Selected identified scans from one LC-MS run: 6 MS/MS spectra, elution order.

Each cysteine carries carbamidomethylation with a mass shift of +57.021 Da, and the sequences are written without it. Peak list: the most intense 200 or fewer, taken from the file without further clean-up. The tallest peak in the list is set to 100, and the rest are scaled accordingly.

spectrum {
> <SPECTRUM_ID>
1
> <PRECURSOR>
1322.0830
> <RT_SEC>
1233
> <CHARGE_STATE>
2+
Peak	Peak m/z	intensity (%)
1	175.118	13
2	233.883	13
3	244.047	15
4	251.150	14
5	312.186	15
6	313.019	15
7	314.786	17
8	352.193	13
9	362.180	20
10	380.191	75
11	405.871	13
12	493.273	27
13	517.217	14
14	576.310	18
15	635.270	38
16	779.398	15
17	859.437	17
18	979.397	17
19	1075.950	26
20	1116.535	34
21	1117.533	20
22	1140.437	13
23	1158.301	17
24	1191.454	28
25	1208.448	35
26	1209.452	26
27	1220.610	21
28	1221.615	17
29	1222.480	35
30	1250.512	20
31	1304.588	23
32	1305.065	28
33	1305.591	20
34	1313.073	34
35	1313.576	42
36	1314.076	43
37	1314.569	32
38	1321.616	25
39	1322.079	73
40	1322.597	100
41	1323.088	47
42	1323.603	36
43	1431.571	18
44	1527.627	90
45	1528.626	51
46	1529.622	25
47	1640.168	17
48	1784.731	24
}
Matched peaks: 175.118 y1, 635.270 y4, 979.397 y7, 1222.480 y9, 1527.627 y12, 1784.731 y14, 1075.950 y17++, 380.191 b3, 493.273 b4, 859.437 b7, 1116.535 b9, 362.180 b3-H2O, 576.310 b5-H2O, 352.193 a3, 1313.073 parent-H2O++, 1322.079 parent++, 251.150 int LH, 1117.533 b9 isotope, 1313.576 parent-H2O++ isotope, 1314.076 parent-H2O++ 2nd isotope, 1314.569 parent-H2O++ 3rd isotope, 1528.626 y12 isotope, 1529.622 y12 2nd isotope
ID: ELHITHQQEPHANETNEHYCR
Certainty: probable, 90%
PTMs: only the fixed ones | Matched intensity: 56% | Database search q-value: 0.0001 | From protein: Helix-turn-helix domain protein (Fjoh_1737, A5FJ44) | Protein positions: 350-370 | Neutral mass: 2642.151 Da

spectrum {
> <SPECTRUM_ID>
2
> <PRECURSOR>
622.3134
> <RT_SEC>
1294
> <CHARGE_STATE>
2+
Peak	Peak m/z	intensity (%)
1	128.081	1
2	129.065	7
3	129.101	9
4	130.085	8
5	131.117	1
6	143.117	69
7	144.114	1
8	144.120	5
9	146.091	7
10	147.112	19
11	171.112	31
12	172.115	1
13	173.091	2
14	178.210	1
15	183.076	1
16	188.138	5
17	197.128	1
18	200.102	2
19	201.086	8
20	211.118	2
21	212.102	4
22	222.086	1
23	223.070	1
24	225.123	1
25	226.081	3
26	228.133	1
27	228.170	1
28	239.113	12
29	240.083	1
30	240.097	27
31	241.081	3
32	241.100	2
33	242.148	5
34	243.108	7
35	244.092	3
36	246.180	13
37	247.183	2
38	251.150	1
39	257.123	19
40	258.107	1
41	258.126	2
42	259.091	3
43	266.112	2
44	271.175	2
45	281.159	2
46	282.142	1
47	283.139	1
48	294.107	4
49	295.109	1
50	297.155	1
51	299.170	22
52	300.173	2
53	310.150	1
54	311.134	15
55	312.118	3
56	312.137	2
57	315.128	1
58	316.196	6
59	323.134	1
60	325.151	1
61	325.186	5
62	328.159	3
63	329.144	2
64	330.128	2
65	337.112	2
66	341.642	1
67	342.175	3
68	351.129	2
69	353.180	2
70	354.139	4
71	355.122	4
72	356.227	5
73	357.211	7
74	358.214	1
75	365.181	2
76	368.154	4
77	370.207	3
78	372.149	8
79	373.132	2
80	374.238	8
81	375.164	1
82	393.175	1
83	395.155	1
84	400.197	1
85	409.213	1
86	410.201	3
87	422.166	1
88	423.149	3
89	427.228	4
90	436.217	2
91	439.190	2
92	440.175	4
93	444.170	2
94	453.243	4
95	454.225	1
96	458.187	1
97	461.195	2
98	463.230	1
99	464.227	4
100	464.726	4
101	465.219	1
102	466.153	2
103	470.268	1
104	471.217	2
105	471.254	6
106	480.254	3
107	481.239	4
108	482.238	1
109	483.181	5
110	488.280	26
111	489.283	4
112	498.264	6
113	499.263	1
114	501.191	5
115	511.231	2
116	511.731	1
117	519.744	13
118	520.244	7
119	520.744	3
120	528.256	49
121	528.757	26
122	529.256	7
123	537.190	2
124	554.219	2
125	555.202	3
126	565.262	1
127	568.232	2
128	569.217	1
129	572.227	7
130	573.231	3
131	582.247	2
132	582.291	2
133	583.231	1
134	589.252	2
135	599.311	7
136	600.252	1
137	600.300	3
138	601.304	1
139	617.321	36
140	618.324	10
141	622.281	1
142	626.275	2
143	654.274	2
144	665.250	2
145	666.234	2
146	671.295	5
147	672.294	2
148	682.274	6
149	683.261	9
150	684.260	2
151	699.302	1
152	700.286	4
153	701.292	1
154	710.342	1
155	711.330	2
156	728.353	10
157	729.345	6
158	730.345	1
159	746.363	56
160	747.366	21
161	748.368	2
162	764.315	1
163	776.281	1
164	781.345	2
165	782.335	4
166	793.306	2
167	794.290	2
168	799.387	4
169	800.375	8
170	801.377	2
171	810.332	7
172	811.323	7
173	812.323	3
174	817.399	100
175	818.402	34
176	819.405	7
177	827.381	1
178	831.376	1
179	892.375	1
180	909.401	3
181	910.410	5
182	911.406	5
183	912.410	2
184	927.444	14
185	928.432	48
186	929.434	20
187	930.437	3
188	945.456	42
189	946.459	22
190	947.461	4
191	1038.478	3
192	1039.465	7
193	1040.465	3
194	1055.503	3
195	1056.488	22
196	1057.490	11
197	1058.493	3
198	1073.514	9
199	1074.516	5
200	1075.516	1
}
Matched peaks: 147.112 y1, 246.180 y2, 374.238 y3, 488.280 y4, 617.321 y5, 746.363 y6, 817.399 y7, 945.456 y8, 1073.514 y9, 171.112 b2, 299.170 b3, 427.228 b4, 498.264 b5, 129.101 y1-H2O, 130.085 y1-NH3, 228.170 y2-H2O, 356.227 y3-H2O, 357.211 y3-NH3, 470.268 y4-H2O, 471.254 y4-NH3, 599.311 y5-H2O, 600.300 y5-NH3, 728.353 y6-H2O, 799.387 y7-H2O, 800.375 y7-NH3, 400.197 y7-H2O++, 927.444 y8-H2O, 928.432 y8-NH3, 464.227 y8-H2O++, 1055.503 y9-H2O, 1056.488 y9-NH3, 528.256 y9-H2O++, 281.159 b3-H2O, 282.142 b3-NH3, 409.213 b4-H2O, 410.201 b4-NH3, 480.254 b5-H2O, 481.239 b5-NH3, 143.117 a2, 271.175 a3, 173.091 int AE-CO, 183.076 int AE-H2O, 200.102 int QA, 201.086 int AE, 226.081 int EN-H2O, 228.133 int QV, 241.081 int EE-H2O, 242.148 int LQ, 243.108 int NQ, 244.092 int EN, 257.123 int QQ, 259.091 int EE, 311.134 int QAE-H2O, 312.118 int AEE-H2O, 328.159 int QQA, 329.144 int QAE, 330.128 int AEE, 342.175 int NQV, 354.139 int ENQ-H2O, 355.122 int EEN-H2O, 370.207 int LQQ, 372.149 int ENQ, 373.132 int EEN, 444.170 int AEEN, 458.187 int QAEE, 471.217 int ENQV, 501.191 int EENQ, 144.120 a2 isotope, 172.115 b2 isotope, 247.183 y2 isotope, 258.126 int QQ isotope, 300.173 b3 isotope, 312.137 int QAE-H2O isotope, 358.214 y3-NH3 isotope, 464.726 y8-H2O++ isotope, 482.238 b5-NH3 isotope, 489.283 y4 isotope, 499.263 b5 isotope, 528.757 y9-H2O++ isotope, 529.256 y9-H2O++ 2nd isotope, 601.304 y5-NH3 isotope, 618.324 y5 isotope, 747.366 y6 isotope, 748.368 y6 2nd isotope, 801.377 y7-NH3 isotope, 818.402 y7 isotope, 819.405 y7 2nd isotope, 929.434 y8-NH3 isotope, 930.437 y8-NH3 2nd isotope, 946.459 y8 isotope, 947.461 y8 2nd isotope, 1057.490 y9-NH3 isotope, 1058.493 y9-NH3 2nd isotope, 1074.516 y9 isotope, 1075.516 y9 2nd isotope
ID: GLQQAEENQVK
Certainty: secure, 99%
PTMs: none | Matched intensity: 76% | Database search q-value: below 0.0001 | From protein: 1-deoxy-D-xylulose-5-phosphate synthase (dxs, A5FJQ7) | Protein positions: 251-261 | Neutral mass: 1242.612 Da

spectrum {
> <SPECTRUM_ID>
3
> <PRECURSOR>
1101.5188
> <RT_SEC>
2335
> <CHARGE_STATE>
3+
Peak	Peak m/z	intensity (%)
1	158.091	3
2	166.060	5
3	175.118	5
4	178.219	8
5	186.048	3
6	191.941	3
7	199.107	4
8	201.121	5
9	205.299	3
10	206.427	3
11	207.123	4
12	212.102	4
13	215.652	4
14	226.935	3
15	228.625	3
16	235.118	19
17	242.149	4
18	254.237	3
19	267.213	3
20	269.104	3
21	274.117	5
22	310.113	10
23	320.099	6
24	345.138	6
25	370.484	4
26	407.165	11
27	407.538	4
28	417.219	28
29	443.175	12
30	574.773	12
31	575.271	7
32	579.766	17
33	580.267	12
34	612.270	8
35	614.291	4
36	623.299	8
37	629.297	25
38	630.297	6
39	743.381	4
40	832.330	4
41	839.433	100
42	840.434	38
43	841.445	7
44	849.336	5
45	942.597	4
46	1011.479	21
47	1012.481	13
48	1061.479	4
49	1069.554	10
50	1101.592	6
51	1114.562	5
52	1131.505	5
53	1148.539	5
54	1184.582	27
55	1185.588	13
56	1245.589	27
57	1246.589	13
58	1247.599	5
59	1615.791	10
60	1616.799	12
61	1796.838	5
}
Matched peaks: 175.118 y1, 417.219 y4, 629.297 y6, 839.433 y8, 1011.479 y10, 1148.539 y11, 574.773 y11++, 1245.589 y12, 623.299 y12++, 345.138 b3, 1069.554 b9, 1184.582 b10, 1615.791 b14, 158.091 y1-NH3, 612.270 y6-NH3, 1131.505 y11-NH3, 614.291 y12-H2O++, 199.107 int PT, 207.123 int PH-CO, 212.102 int NP, 235.118 int PH, 242.149 int QL, 310.113 int HGD, 407.165 int DPHG, 443.175 int PTED, 575.271 y11++ isotope, 630.297 y6 isotope, 840.434 y8 isotope, 841.445 y8 2nd isotope, 1012.481 y10 isotope, 1185.588 b10 isotope, 1246.589 y12 isotope, 1247.599 y12 2nd isotope, 1616.799 b14 isotope
ID: SEQLINRLDDFLGNPTEDPHGDPIPDANGR
Certainty: probable, 90%
PTMs: none | Matched intensity: 78% | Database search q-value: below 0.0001 | From protein: Transcriptional regulator MntR (Fjoh_0933, A5FLF4) | Protein positions: 107-136 | Neutral mass: 3301.535 Da

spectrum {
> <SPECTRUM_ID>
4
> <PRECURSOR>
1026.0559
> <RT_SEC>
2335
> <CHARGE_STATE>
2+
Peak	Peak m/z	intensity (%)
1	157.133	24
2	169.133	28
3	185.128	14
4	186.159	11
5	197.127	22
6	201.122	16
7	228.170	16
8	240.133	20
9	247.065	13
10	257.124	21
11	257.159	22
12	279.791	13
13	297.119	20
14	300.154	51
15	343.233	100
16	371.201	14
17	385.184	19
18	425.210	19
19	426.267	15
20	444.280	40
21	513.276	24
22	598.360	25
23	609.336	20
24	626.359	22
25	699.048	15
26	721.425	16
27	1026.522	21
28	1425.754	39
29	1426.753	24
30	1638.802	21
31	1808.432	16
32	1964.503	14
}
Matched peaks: 343.233 y3, 444.280 y4, 1425.754 y13, 257.159 b2, 371.201 b3, 513.276 b5, 626.359 b6, 228.170 y2-H2O, 426.267 y4-H2O, 240.133 b2-NH3, 425.210 b4-NH3, 609.336 b6-NH3, 598.360 a6, 157.133 int AI-CO, 169.133 int PV-CO, 185.128 int AI, 197.127 int PV, 201.122 int SI, 257.124 int NAA, 1426.753 y13 isotope
ID: KQNAAIGTIFTDSIFTPVK
Certainty: probable, 90%
PTMs: none | Matched intensity: 70% | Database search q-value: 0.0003 | From protein: DNA-directed RNA polymerase subunit alpha (rpoA, A5FN15) | Protein positions: 160-178 | Neutral mass: 2050.097 Da

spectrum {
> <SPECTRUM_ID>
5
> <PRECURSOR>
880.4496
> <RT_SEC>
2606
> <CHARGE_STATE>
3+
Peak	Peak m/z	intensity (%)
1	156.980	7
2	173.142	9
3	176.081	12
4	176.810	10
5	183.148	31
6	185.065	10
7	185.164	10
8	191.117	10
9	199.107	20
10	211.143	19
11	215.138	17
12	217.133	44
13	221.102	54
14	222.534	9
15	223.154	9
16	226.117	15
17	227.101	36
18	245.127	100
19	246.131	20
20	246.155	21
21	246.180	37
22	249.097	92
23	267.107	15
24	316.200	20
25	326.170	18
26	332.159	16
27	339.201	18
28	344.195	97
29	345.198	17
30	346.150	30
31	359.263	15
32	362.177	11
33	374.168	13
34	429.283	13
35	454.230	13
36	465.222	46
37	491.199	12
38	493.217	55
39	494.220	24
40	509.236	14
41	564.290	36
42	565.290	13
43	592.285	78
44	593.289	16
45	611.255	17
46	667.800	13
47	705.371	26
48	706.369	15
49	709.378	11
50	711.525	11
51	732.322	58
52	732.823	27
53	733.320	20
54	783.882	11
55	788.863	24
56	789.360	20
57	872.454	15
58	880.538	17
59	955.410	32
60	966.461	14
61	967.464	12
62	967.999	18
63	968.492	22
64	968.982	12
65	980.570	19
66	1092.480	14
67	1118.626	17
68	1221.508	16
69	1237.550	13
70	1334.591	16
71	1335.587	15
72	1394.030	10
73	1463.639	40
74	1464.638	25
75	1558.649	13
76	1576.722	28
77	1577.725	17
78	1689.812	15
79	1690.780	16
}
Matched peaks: 246.180 y2, 359.263 y3, 980.570 y8, 967.999 y16++, 249.097 b2, 346.150 b3, 493.217 b4, 592.285 b5, 705.371 b6, 221.102 a2, 465.222 a4, 564.290 a5, 344.195 int PFV, 374.168 int PEF, 509.236 int HELE, 345.198 int PFV isotope, 494.220 b4 isotope, 565.290 a5 isotope, 593.289 b5 isotope, 706.369 b6 isotope
ID: [Gln->pyro-Glu]-QHPFVIPEFSEEVHHELEIIVK
Certainty: probable, 90%
PTMs: cyclisation to pyroglutamate on the N-terminus | Matched intensity: 39% | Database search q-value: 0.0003 | From protein: Fumarylacetoacetate (FAA) hydrolase (Fjoh_4986, A5F9Y5) | Protein positions: 39-60 | Neutral mass: 2638.327 Da

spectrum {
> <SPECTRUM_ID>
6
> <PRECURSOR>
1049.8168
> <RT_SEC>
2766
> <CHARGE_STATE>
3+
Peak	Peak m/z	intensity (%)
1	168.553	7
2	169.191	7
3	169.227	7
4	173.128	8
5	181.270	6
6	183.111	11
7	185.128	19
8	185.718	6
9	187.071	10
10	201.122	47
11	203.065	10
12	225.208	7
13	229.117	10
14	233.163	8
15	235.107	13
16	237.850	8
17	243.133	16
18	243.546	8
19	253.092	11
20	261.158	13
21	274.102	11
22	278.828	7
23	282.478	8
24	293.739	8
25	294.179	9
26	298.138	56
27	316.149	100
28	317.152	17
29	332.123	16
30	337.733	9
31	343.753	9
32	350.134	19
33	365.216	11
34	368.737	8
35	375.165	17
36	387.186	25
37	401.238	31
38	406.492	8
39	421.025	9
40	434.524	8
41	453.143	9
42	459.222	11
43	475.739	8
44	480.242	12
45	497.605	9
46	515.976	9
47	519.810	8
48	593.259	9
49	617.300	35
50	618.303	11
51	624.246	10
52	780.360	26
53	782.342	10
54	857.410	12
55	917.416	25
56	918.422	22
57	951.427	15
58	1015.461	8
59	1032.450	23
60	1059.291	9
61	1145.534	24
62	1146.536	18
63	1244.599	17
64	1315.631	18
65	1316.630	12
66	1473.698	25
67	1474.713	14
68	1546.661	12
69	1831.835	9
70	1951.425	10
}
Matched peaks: 294.179 y2, 365.216 y3, 183.111 y3++, 480.242 y4, 617.300 y5, 780.360 y6, 917.416 y7, 1032.450 y8, 1145.534 y9, 1244.599 y10, 1315.631 y11, 1473.698 y13, 201.122 b2, 316.149 b3, 298.138 b3-H2O, 173.128 a2, 185.128 int IA, 187.071 int AD, 203.065 int SD, 229.117 int DI, 233.163 int FI-CO, 235.107 int SF, 243.133 int IE, 253.092 int DH, 261.158 int FI, 274.102 int ADS, 332.123 int DSF-H2O, 350.134 int DSF, 387.186 int SDIA, 317.152 b3 isotope, 618.303 y5 isotope, 918.422 y7 isotope, 1146.536 y9 isotope, 1316.630 y11 isotope, 1474.713 y13 isotope
ID: LSDIAADSFIEFSDYGTAVLDHYHDAFK
Certainty: probable, 90%
PTMs: none | Matched intensity: 68% | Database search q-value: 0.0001 | From protein: SMI1/KNR4 family protein (Fjoh_2934, A5FFR9) | Protein positions: 229-256 | Neutral mass: 3146.429 Da

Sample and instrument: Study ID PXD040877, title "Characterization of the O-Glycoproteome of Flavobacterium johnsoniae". The sample comes from Flavobacterium johnsoniae UW101. Sample conditions: strain: UW101; material: soluble fraction; extract: SDS-PAGE gel bands, trypsin digest. Proteins were cut into peptides with trypsin. The spectra were recorded on Orbitrap Fusion Lumos.